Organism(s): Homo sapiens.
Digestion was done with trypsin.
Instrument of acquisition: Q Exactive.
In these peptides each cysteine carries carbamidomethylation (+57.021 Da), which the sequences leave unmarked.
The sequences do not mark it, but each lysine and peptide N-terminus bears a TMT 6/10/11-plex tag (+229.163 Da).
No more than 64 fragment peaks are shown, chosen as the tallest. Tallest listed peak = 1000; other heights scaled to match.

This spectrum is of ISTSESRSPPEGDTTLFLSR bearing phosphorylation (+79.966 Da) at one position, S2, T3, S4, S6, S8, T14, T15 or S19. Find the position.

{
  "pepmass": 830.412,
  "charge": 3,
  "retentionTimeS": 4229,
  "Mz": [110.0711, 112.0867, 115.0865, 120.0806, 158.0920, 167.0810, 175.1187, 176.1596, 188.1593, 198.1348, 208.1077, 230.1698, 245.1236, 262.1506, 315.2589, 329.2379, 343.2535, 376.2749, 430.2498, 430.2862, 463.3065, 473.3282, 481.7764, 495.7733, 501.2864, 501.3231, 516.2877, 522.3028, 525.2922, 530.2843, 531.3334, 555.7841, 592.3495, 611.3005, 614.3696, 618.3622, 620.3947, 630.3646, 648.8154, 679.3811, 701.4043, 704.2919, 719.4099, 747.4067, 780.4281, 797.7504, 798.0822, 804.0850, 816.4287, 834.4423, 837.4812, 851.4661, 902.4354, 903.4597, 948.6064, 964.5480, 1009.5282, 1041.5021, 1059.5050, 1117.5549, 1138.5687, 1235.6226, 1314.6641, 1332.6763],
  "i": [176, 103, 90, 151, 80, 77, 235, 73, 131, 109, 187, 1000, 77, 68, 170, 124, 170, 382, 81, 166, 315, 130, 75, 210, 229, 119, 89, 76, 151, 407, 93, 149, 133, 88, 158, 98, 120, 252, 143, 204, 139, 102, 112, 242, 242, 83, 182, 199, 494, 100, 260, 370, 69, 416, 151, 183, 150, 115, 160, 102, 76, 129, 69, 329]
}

A fit to b7 2+ at 495.7733 and b6 at 834.4423 is obtained with S8 and not with S6. A modification at S8 accounts for b7 2+ at 495.7733, b5 at 747.4067 and b6 at 834.4423, whereas one at S4 does not. What is seen for b7 2+ at 495.7733, b5 at 747.4067 and b6 at 834.4423 fits S8 and does not fit T3. The modification resides on S8; written in full, ISTSESRS(+79.97)PPEGDTTLFLSR.

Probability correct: 0.99
Fragment annotation:
ion	m/z
Imm-R-NH3	112.0867
Imm-F	120.0806
y1-NH3	158.0920
y1	175.1187
cleaved tag	230.1698
y2-NH3	245.1236
y2	262.1506
a1	315.2589
b1	343.2535
b2	430.2862
b7 2+	495.7733
y4	522.3028
b8-H3PO4 2+	530.2843
b3	531.3334
b4	618.3622
y6-NH3	719.4099
b5	747.4067
precursor-H3PO4 3+	797.7504
precursor-H3PO4 3+ isotope	798.0822
b6-H2O	816.4287
b6	834.4423
y7	837.4812
y9	1009.5282
y10	1138.5687
y11	1235.6226
y12-H2O	1314.6641
y12	1332.6763